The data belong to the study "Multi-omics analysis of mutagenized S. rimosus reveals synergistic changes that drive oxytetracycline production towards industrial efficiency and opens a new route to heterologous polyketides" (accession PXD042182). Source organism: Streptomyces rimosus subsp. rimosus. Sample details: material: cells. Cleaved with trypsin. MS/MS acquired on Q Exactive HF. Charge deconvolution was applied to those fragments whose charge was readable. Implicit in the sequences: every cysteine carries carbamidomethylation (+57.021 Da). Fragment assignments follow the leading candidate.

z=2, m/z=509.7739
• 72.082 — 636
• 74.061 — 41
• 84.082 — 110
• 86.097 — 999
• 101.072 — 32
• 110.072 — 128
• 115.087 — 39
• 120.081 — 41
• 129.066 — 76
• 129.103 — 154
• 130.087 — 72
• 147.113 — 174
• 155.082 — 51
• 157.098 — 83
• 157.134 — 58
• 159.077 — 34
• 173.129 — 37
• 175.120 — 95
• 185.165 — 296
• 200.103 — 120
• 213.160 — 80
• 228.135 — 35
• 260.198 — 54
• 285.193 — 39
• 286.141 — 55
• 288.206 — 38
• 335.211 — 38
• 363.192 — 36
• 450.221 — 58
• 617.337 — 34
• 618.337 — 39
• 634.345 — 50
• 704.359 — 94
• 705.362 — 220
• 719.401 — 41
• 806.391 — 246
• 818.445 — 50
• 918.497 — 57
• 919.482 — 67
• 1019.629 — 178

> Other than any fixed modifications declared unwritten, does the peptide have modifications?
Negative.

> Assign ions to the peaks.
147.113 y_1 +K | 363.192 y_3 +TD | 450.221 y_4 +S | 634.345 y_6 +LA | 806.391 y_8 +GD | 919.482 y_9 +L | 213.160 b_2 +VL | 129.103 y_1-H2O | 130.087 y_1-NH3 | 185.165 a_2 | 159.077 int. AS | 286.141 int. LGD | 72.082 immonium V | 74.061 immonium T | 84.082 immonium K-NH3 | 86.097 immonium L/I

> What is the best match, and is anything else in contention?
VLGDLASTDK
Conf.: 0.99

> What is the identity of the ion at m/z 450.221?
m/z 450.221 is identified as y_4, representing the last 4 residues (STDK), charge 1+.

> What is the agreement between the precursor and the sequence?
The deviation from the calculated m/z of 509.7744 is -1.0 ppm.

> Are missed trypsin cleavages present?
It has none.